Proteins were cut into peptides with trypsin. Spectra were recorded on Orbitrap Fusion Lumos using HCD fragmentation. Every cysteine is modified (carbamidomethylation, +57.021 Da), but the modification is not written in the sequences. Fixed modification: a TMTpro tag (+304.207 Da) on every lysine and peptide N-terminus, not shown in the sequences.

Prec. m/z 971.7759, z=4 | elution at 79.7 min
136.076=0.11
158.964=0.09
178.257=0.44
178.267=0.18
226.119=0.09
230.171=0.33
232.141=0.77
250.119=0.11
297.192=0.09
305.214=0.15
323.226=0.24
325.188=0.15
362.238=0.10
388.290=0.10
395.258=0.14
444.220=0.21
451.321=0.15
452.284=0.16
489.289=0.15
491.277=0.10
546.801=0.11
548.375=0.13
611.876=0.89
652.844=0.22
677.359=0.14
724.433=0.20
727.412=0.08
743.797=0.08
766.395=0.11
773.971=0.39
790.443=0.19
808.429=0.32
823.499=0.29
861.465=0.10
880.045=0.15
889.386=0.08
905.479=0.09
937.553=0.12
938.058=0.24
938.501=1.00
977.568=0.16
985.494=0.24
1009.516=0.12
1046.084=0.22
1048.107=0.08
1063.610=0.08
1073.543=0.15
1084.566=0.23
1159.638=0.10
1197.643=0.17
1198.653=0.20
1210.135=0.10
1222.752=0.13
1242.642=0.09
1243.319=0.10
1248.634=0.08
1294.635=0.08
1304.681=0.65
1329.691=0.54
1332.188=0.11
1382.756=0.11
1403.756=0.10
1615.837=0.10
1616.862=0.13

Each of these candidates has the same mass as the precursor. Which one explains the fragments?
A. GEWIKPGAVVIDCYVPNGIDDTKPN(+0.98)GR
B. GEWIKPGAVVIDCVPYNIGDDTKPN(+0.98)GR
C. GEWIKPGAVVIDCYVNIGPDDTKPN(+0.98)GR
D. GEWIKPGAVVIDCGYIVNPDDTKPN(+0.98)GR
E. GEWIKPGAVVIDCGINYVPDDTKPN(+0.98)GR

E, i.e. GEWIKPGAVVIDCGINYVPDDTKPN(+0.98)GR.

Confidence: 0.99
Matched peaks: b5^2+ = 611.88, y2 = 232.14, y9 = 1304.68, b9^2+ = 773.97, b10^2+ = 823.50, b12^2+ iso1 = 938.06, y9^2+ = 652.84, b14^2+ = 1046.08, y4 = 444.22, b8^2+ = 724.43, b4 = 790.44, y6 = 977.57, y6^2+ = 489.29, PGAV internal = 325.19, cleaved tag = 305.21, b11^2+ = 880.05, b3 = 677.36, b5 = 1222.75, b12^2+ = 937.55, Imm-Y = 136.08, y7^2+ = 546.80, PDDTK internal = 861.47, b1 = 362.24, y19-18^2+ = 1210.14, b2 = 491.28, y10 = 1403.76, b16^2+ = 1159.64, PGA internal = 226.12